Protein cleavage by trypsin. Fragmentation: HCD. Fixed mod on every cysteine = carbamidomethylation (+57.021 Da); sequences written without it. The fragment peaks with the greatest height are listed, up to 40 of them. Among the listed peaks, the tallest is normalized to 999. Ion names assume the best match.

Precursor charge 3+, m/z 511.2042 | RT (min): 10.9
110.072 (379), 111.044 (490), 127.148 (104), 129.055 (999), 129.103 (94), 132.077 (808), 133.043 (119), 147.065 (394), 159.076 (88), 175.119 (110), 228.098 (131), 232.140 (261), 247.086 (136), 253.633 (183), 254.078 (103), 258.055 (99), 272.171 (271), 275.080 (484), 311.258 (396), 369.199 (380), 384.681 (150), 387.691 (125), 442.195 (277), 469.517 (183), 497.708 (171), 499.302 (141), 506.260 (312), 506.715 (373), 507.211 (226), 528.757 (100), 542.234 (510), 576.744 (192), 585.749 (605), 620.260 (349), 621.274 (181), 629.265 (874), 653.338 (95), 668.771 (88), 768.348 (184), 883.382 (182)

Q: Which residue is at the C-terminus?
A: Arginine [R].

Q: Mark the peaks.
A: {"175.119": "y1+ +R", "232.140": "y2+ +G", "369.199": "y3+ +H", "506.260": "y4+ +H", "253.633": "y4++", "768.348": "y6+ +FD", "384.681": "y6++", "883.382": "y7+ +D", "442.195": "y7++", "506.715": "y8++ +E", "542.234": "y9++ +A", "585.749": "y10++ +S", "629.265": "y11++ +S", "275.080": "b2+ +NC", "497.708": "y8-H2O++", "576.744": "y10-H2O++", "620.260": "y11-H2O++", "258.055": "b2-NH3+", "247.086": "a2+", "159.076": "int. SA", "110.072": "immonium H", "133.043": "immonium C(cam)"}

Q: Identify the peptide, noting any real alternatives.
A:
#1 NCSSAEDFDHHGR - 0.99

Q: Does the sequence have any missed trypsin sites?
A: There are none.

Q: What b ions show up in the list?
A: b2.